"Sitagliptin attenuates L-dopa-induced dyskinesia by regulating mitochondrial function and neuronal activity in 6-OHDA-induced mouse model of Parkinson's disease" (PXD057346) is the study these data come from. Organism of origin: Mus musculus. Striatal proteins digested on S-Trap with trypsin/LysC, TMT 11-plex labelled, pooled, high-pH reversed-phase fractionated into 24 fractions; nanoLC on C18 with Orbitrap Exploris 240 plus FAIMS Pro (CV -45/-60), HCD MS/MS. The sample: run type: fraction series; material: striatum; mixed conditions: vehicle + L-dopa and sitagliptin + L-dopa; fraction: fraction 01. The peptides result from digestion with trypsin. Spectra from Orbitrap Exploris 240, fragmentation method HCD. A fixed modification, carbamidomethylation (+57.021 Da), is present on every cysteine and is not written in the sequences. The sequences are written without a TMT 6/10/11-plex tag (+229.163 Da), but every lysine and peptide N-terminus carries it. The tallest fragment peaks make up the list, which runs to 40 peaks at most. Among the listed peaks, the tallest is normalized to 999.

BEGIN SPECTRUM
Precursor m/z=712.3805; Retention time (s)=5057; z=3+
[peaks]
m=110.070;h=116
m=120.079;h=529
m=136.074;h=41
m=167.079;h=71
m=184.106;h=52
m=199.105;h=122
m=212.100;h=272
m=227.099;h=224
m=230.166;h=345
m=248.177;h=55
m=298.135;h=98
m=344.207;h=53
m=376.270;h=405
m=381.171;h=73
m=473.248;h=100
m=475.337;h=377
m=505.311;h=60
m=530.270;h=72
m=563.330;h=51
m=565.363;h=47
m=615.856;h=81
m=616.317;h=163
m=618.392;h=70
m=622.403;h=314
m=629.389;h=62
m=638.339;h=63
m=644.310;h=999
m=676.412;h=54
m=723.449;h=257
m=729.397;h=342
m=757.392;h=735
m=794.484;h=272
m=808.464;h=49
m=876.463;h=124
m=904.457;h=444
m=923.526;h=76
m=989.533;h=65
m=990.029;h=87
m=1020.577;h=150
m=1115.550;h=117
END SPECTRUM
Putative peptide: NEGNIFPNPEATFVK (99%)
Modifications: only the fixed ones
Molecular formula: C92[13C]8H153N21[15N]2O28
Monoisotopic mass: 2134.1464 Da
Precursor mass error: -12.5 ppm
Explained intensity: 86%
Residues whose order the peaks leave open: P7-N8
Peaks accounted for:
- 120.079: immonium F
- 184.106: internal PN-CO
- 199.105: internal PE-CO
- 212.100: internal PN
- 227.099: internal PE
- 230.166: tag ion
- 298.135: internal PEA
- 344.207: b1
- 376.270: y1
- 473.248: b2
- 475.337: y2
- 530.270: b3
- 616.317: a4
- 622.403: y3
- 644.310: b4
- 723.449: y4
- 729.397: a5
- 757.392: b5
- 794.484: y5
- 876.463: a6
- 904.457: b6
- 923.526: y6
- 1020.577: y7
- 1115.550: b8